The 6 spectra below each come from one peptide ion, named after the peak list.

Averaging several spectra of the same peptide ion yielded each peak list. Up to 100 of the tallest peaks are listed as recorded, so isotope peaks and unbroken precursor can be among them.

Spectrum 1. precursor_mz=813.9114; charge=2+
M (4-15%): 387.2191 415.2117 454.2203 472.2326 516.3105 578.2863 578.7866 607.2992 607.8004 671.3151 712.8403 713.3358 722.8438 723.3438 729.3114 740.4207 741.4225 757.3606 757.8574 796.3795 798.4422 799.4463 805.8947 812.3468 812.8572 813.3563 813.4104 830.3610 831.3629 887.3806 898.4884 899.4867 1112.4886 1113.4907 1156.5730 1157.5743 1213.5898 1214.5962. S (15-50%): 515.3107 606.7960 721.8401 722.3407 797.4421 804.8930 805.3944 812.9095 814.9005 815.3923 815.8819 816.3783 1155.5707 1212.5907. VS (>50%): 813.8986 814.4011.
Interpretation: IATEGPC(cam)TGPQPSALK
Assignment confidence: very high, 99%
Alternative assignments: none
Mods: carbamidomethylation on C7
Monoisotopic mass: 1625.8083 Da
Residues the ladder does not order: P6-C7, P10-Q11, P12-K16
Identified fragments:
* 387.2191 = a4
* 415.2117 = b4
* 454.2203 = b5-H2O
* 472.2326 = b5
* 515.3107 = y5
* 516.3105 = y5 iso1
* 578.2863 = y11²⁺
* 578.7866 = y11²⁺ iso1
* 606.7960 = y12²⁺
* 607.2992 = y12²⁺ iso1
* 607.8004 = y12²⁺ iso2
* 671.3151 = y13²⁺
* 712.8403 = y14-H2O²⁺
* 713.3358 = y14-H2O²⁺ iso1
* 721.8401 = y14²⁺
* 722.3407 = y14²⁺ iso1
* 722.8438 = y14²⁺ iso2
* 723.3438 = y14²⁺ iso3
* 729.3114 = b7
* 740.4207 = y7
* 741.4225 = y7 iso1
* 757.3606 = y15²⁺
* 757.8574 = y15²⁺ iso1
* 797.4421 = y8
* 798.4422 = y8 iso1
* 799.4463 = y8 iso2
* 804.8930 = parent-H2O²⁺
* 805.3944 = parent-H2O²⁺ iso1
* 805.8947 = parent-H2O²⁺ iso2
* 813.8986 = parent²⁺
* 814.4011 = parent²⁺ iso1
* 814.9005 = parent²⁺ iso2
* 815.3923 = parent²⁺ iso3
* 830.3610 = b8
* 831.3629 = b8 iso1
* 887.3806 = b9
* 898.4884 = y9
* 899.4867 = y9 iso1
* 1112.4886 = b11
* 1113.4907 = b11 iso1
* 1155.5707 = y11
* 1156.5730 = y11 iso1
* 1157.5743 = y11 iso2
* 1212.5907 = y12
* 1213.5898 = y12 iso1
* 1214.5962 = y12 iso2

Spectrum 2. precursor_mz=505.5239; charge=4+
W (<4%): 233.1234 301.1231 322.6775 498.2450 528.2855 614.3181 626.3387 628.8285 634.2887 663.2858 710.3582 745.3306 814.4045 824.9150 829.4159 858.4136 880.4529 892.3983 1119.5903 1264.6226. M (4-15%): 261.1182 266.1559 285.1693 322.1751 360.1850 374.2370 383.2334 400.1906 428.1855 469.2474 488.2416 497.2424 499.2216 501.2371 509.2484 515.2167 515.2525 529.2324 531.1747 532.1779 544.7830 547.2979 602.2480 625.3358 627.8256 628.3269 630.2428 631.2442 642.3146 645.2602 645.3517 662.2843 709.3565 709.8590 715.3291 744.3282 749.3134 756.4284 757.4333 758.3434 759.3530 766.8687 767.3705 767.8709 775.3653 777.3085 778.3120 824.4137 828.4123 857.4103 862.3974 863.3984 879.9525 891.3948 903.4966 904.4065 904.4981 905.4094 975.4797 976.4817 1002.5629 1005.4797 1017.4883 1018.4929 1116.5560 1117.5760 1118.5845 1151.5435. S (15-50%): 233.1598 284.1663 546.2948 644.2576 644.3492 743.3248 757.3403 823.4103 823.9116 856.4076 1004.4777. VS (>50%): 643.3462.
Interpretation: LFILDYHDVFLPYVHK
Assignment confidence: very high, 99%
Alternative assignments: none
Mods: none
Monoisotopic mass: 2018.0666 Da
Residues the ladder does not order: L1-F2, H7-D8, H15-K16
Identified fragments:
* 233.1234 = internal PY-CO
* 233.1598 = a2
* 261.1182 = internal PY
* 266.1559 = y2-H2O
* 284.1663 = y2
* 285.1693 = y2 iso1
* 301.1231 = internal YH
* 322.1751 = y5²⁺
* 322.6775 = y5²⁺ iso1
* 360.1850 = internal PYV
* 374.2370 = b3
* 383.2334 = y3
* 400.1906 = internal YVH
* 497.2424 = internal PYVH
* 498.2450 = internal PYVH iso1
* 499.2216 = internal HDVF
* 509.2484 = b8²⁺
* 515.2167 = internal YHDV
* 528.2855 = y4-H2O
* 529.2324 = internal LDYH
* 531.1747 = internal DYHD
* 532.1779 = internal DYHD iso1
* 546.2948 = y4
* 547.2979 = y4 iso1
* 627.8256 = y10²⁺
* 628.3269 = y10²⁺ iso1
* 628.8285 = y10²⁺ iso2
* 643.3462 = y5
* 644.3492 = y5 iso1
* 645.3517 = y5 iso2
* 709.3565 = y11²⁺
* 709.8590 = y11²⁺ iso1
* 710.3582 = y11²⁺ iso2
* 756.4284 = y6
* 757.4333 = y6 iso1
* 766.8687 = y12²⁺
* 767.3705 = y12²⁺ iso1
* 767.8709 = y12²⁺ iso2
* 814.4045 = y13-H2O²⁺
* 823.4103 = y13²⁺
* 823.9116 = y13²⁺ iso1
* 824.4137 = y13²⁺ iso2
* 824.9150 = y13²⁺ iso3
* 879.9525 = y14²⁺
* 880.4529 = y14²⁺ iso1
* 903.4966 = y7
* 904.4981 = y7 iso1
* 1002.5629 = y8
* 1017.4883 = b8
* 1018.4929 = b8 iso1
* 1116.5560 = b9
* 1117.5760 = b9 iso1
* 1118.5845 = b9 iso2
* 1119.5903 = b9 iso3

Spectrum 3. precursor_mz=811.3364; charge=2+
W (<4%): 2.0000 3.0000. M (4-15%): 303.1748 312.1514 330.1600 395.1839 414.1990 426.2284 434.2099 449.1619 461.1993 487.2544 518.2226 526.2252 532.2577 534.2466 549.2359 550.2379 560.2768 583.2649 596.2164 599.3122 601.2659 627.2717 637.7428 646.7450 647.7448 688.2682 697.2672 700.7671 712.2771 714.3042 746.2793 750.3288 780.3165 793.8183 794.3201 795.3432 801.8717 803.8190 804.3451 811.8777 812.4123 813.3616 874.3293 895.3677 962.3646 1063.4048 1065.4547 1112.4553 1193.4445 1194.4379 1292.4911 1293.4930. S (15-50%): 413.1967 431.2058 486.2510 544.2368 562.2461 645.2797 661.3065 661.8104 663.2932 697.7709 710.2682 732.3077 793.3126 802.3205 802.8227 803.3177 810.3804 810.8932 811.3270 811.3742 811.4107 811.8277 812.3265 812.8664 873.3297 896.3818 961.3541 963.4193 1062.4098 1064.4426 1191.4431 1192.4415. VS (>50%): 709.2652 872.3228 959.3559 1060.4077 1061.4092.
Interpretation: LDTTMTSYC(cam)DMQR
Assignment confidence: very high, 99%
Alternative assignments: none
Mods: carbamidomethylation on C9
Monoisotopic mass: 1620.6582 Da
Residues the ladder does not order: L1-D2, Q12-R13
Identified fragments:
* 303.1748 = y2
* 312.1514 = b3-H2O
* 330.1600 = b3
* 413.1967 = b4-H2O
* 414.1990 = b4-H2O iso1
* 431.2058 = b4
* 434.2099 = y3
* 449.1619 = internal DTTM
* 534.2466 = a5
* 544.2368 = b5-H2O
* 549.2359 = y4
* 550.2379 = y4 iso1
* 562.2461 = b5
* 596.2164 = y9²⁺
* 637.7428 = y10-H2O²⁺
* 645.2797 = b6-H2O
* 646.7450 = y10²⁺
* 663.2932 = b6
* 688.2682 = y11-H2O²⁺
* 697.2672 = y11²⁺
* 709.2652 = y5
* 710.2682 = y5 iso1
* 732.3077 = b7-H2O
* 746.2793 = y12-NH3²⁺
* 750.3288 = b7
* 802.3205 = parent-H2O²⁺
* 802.8227 = parent-H2O²⁺ iso1
* 803.3177 = parent-H2O²⁺ iso2
* 803.8190 = parent-H2O²⁺ iso3
* 811.3270 = parent²⁺
* 811.8277 = parent²⁺ iso1
* 812.3265 = parent²⁺ iso2
* 872.3228 = y6
* 873.3297 = y6 iso1
* 874.3293 = y6 iso2
* 895.3677 = b8-H2O
* 959.3559 = y7
* 1060.4077 = y8
* 1061.4092 = y8 iso1
* 1062.4098 = y8 iso2
* 1063.4048 = y8 iso3
* 1191.4431 = y9
* 1192.4415 = y9 iso1
* 1193.4445 = y9 iso2
* 1194.4379 = y9 iso3
* 1292.4911 = y10
* 1293.4930 = y10 iso1

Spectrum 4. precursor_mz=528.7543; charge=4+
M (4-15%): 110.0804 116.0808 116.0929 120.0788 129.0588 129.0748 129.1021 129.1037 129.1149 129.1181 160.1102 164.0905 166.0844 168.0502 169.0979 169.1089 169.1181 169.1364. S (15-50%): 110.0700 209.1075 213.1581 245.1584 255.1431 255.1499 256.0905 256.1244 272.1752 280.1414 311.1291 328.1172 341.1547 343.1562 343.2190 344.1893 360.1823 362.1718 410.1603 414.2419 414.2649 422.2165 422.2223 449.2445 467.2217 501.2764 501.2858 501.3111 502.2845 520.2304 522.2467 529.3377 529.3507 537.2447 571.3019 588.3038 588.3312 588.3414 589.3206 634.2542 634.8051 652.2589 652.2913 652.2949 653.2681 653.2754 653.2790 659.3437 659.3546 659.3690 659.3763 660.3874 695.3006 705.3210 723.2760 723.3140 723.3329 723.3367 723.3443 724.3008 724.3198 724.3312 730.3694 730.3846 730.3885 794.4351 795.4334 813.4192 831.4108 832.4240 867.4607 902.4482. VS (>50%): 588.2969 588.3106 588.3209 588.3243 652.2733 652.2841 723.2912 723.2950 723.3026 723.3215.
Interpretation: HAAAADDALDASTATAASSAAPR
Assignment confidence: very high, 99%
Alternative assignments: none
Mods: none
Monoisotopic mass: 2110.9879 Da
Residues the ladder does not order: H1-A2, L9-T13, P22-R23
Identified fragments:
* 110.0700 = H immonium
* 129.1149 = R immonium
* 209.1075 = b2
* 255.1431 = y2-NH3
* 272.1752 = y2
* 280.1414 = b3
* 343.2190 = y3
* 414.2419 = y4
* 422.2165 = b5
* 467.2217 = b10-H2O²⁺
* 501.2764 = y5
* 537.2447 = b6
* 571.3019 = y6-NH3
* 588.3106 = y6
* 634.2542 = b7-H2O
* 652.2733 = b7
* 659.3437 = y7
* 705.3210 = b8-H2O
* 723.3026 = b8
* 730.3846 = y8
* 813.4192 = y9-H2O
* 831.4108 = y9
* 832.4240 = y9 iso1
* 902.4482 = y10

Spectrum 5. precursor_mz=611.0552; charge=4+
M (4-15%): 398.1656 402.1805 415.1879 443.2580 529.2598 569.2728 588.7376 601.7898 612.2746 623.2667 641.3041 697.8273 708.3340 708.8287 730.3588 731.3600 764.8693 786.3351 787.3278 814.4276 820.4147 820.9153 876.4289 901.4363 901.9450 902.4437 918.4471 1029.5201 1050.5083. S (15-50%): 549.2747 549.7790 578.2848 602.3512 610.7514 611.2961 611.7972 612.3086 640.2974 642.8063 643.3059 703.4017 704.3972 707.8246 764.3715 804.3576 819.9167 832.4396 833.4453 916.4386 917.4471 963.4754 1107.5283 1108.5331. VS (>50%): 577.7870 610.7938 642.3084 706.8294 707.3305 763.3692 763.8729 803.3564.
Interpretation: KGDNPQYIIEEGPNRPLGC(cam)QR
Assignment confidence: high, 90%
Alternative assignments: none
Mods: carbamidomethylation on C19
Monoisotopic mass: 2440.1917 Da
Residues the ladder does not order: K1-N4, P5-Q6, P13-R15, P16-R21
Identified fragments:
* 398.1656 = b4-NH3
* 402.1805 = b7²⁺
* 415.1879 = b4
* 549.2747 = y9²⁺
* 549.7790 = y9²⁺ iso1
* 569.2728 = y10-NH3²⁺
* 577.7870 = y10²⁺
* 578.2848 = y10²⁺ iso1
* 612.3086 = a6
* 623.2667 = b6-NH3
* 640.2974 = b6
* 641.3041 = b6 iso1
* 642.3084 = y11²⁺
* 642.8063 = y11²⁺ iso1
* 643.3059 = y11²⁺ iso2
* 697.8273 = y12-H2O²⁺
* 706.8294 = y12²⁺
* 707.3305 = y12²⁺ iso1
* 707.8246 = y12²⁺ iso2
* 708.3340 = y12²⁺ iso3
* 730.3588 = y6
* 763.3692 = y13²⁺
* 763.8729 = y13²⁺ iso1
* 764.3715 = y13²⁺ iso2
* 764.8693 = y13²⁺ iso3
* 786.3351 = b7-NH3
* 787.3278 = b7-NH3 iso1
* 803.3564 = b7
* 804.3576 = b7 iso1
* 819.9167 = y14²⁺
* 820.4147 = y14²⁺ iso1
* 820.9153 = y14²⁺ iso2
* 901.4363 = y15²⁺
* 901.9450 = y15²⁺ iso1
* 902.4437 = y15²⁺ iso2
* 916.4386 = b8
* 917.4471 = b8 iso1
* 918.4471 = b8 iso2
* 1029.5201 = b9

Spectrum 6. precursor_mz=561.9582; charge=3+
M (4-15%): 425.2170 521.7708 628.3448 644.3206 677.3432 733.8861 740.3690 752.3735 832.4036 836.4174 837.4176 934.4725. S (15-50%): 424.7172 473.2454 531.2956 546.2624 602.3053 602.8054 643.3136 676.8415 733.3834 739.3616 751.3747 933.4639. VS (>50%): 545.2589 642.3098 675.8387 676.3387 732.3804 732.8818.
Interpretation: GYLFNRPPPPPGESR
Assignment confidence: very high, 99%
Alternative assignments: none
Mods: none
Monoisotopic mass: 1682.8529 Da
Residues the ladder does not order: G1-Y2, N5-R6, P11-R15
Identified fragments:
* 424.7172 = b7²⁺
* 425.2170 = b7²⁺ iso1
* 473.2454 = b8²⁺
* 521.7708 = b9²⁺
* 531.2956 = internal LFNR
* 545.2589 = y5
* 546.2624 = y5 iso1
* 602.3053 = y11²⁺
* 602.8054 = y11²⁺ iso1
* 642.3098 = y6
* 643.3136 = y6 iso1
* 644.3206 = y6 iso2
* 675.8387 = y12²⁺
* 676.3387 = y12²⁺ iso1
* 676.8415 = y12²⁺ iso2
* 677.3432 = y12²⁺ iso3
* 732.3804 = y13²⁺
* 732.8818 = y13²⁺ iso1
* 733.3834 = y13²⁺ iso2
* 733.8861 = y13²⁺ iso3
* 739.3616 = y7
* 740.3690 = y7 iso1
* 751.3747 = b6
* 752.3735 = b6 iso1
* 836.4174 = y8
* 933.4639 = y9
* 934.4725 = y9 iso1

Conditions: The sample analysed here came from Zea mays. MS/MS fragmentation: CID.